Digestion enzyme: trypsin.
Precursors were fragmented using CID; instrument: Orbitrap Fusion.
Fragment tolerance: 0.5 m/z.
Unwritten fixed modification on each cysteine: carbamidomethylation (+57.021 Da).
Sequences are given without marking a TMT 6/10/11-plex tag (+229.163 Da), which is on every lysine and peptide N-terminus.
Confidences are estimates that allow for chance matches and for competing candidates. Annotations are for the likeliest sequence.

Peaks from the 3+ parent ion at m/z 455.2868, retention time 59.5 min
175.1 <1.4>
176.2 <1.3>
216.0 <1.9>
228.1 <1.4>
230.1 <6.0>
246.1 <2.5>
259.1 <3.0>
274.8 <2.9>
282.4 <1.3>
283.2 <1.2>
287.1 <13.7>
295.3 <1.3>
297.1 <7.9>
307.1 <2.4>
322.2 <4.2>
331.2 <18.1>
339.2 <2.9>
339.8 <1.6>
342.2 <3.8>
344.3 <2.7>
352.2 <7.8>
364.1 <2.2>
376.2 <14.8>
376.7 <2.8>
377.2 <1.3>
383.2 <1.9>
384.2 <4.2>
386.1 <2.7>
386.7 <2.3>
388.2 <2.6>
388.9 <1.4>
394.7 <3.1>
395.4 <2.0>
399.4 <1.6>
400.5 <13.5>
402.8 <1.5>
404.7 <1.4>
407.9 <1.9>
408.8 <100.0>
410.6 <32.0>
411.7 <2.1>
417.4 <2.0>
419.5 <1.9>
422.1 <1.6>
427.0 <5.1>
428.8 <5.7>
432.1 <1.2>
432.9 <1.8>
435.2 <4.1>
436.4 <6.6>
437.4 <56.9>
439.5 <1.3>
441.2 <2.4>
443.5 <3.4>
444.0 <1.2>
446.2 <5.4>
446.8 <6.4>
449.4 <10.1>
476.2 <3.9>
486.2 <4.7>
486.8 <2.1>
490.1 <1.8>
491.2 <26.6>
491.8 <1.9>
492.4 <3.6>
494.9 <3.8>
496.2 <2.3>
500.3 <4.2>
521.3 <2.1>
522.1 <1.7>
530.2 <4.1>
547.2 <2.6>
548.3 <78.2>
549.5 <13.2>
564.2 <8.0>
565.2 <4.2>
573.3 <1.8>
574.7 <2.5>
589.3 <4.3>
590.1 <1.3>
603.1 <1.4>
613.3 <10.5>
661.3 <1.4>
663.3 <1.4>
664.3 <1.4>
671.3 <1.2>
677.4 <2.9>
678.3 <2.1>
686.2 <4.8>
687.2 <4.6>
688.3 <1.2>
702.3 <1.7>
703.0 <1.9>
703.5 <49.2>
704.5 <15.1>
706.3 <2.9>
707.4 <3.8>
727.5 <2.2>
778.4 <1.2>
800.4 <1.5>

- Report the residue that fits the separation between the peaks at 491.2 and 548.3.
  The spacing comes out at 57.1. That corresponds to glycine (G), residue mass 57.0.

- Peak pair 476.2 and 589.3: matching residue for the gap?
  Difference 113.1, in line with leucine or isoleucine (L/I) (residue mass 113.1).

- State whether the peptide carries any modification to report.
  Negative.

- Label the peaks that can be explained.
  376.2,y1 +K
491.2,y2 +D
548.3,y3 +G
331.2,y4^2 +I
476.2,b2 +VF
589.3,b3 +L
703.5,b4 +N
408.8,b5^2 +I
437.4,b6^2 +G
449.4,prec-H2O^3
549.5,y3+i
704.5,b4+i

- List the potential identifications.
  VFLNIGDK (0.99)

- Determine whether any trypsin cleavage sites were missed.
  None present.